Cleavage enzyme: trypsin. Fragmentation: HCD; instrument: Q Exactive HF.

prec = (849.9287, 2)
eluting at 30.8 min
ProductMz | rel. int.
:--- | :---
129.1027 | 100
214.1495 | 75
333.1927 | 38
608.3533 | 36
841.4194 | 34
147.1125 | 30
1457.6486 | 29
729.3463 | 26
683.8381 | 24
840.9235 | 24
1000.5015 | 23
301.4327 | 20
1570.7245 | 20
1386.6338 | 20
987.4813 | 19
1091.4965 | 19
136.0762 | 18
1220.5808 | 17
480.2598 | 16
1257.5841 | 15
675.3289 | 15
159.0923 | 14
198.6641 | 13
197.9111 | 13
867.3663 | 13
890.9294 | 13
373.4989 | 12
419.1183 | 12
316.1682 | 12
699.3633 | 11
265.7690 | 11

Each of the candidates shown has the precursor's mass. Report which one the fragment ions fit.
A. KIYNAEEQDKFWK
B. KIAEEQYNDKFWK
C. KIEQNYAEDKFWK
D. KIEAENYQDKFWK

B, that is, KIAEEQYNDKFWK. A count of matched b and y ions gives 9 for A, 13 for B, 9 for C and 10 for D.

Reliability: 99%
Annotated peaks: y1-H2O at 129.1027 | y2 at 333.1927 | y4 at 608.3533 | prec-NH3^2 at 841.4194 | y1 at 147.1125 | y11 at 1457.6486 | y11^2 at 729.3463 | b11^2 at 683.8381 | prec-H2O^2 at 840.9235 | y7 at 1000.5015 | y12 at 1570.7245 | y10 at 1386.6338 | b9 at 1091.4965 | imm(Y) at 136.0762 | y3 at 480.2598 | y9 at 1257.5841 | b11-NH3^2 at 675.3289 | imm(W) at 159.0923 | y2-NH3 at 316.1682 | b6 at 699.3633